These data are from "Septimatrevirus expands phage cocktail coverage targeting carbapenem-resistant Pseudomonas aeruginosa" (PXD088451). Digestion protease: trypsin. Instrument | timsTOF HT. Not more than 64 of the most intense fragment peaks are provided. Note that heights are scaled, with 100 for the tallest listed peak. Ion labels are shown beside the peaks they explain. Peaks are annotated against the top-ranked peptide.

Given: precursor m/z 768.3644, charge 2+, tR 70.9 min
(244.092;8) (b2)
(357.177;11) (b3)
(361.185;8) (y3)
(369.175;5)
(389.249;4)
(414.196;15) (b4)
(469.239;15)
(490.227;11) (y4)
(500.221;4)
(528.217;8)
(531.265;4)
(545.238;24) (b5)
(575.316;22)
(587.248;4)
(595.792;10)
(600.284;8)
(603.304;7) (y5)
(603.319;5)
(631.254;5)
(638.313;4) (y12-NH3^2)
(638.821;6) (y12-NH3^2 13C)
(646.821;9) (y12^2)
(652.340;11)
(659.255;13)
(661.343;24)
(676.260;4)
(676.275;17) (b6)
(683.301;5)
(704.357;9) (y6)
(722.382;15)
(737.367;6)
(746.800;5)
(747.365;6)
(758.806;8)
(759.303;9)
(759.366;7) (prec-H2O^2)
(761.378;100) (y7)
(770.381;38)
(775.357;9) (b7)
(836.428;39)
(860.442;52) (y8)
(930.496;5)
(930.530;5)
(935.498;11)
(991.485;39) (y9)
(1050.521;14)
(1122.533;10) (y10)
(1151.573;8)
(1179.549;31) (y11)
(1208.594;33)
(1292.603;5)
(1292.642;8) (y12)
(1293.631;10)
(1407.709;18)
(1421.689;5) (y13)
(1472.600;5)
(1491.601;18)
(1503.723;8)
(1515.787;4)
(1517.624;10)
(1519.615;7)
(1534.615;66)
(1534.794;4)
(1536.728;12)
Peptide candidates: {"[Carbamidomethyl]-GELGMMVGTLEEGR": "weak", "GE[Carbamidomethyl]LGMMVGTLEEGR": "very weak"}
Same sequence; the site is what is uncertain.
From protein: Capsid and scaffold protein (A0A6M4B771); Protein positions: 154-167